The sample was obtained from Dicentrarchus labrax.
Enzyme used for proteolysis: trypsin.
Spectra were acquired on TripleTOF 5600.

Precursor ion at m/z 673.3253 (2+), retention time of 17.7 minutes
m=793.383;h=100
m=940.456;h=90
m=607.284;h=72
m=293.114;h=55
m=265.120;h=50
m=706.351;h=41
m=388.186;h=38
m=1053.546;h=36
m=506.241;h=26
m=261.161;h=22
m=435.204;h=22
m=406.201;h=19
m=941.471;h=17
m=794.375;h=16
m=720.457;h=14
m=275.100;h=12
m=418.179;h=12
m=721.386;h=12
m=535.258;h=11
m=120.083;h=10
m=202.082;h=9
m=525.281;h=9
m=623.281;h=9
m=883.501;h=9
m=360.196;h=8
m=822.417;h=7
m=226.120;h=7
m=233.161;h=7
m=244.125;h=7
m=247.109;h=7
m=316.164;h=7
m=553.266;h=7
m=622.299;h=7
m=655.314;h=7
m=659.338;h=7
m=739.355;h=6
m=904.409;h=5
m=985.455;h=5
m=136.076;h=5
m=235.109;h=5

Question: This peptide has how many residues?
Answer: 11 residues.

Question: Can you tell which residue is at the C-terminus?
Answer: Lysine, K.

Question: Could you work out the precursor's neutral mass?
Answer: M = (m/z − 1.00728) × 2 = 1344.636 Da.

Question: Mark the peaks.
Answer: immonium F 120.083, immonium Y 136.076, int. FS 235.109, y2-NH3 244.125, int. LF 261.161, a2 265.120, b2-H2O 275.100, b2 293.114, b3-H2O 388.186, b3 406.201, y3-NH3 418.179, y3 435.204, y4 506.241, b4-H2O 535.258, b4 553.266, y5 607.284, b5-H2O 622.299, y6 706.351, b6 739.355, y7 793.383, b7-H2O 822.417, y8 940.456, y9 1053.546

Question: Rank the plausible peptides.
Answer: EYLFSVTAC[Propionamide]NK
ID confidence: 99%

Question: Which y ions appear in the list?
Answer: y3, y4, y5, y6, y7, y8 and y9.

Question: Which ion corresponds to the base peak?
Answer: m/z 793.383 is labelled y7, which refers to the last 7 residues (SVTACNK), charge 1+.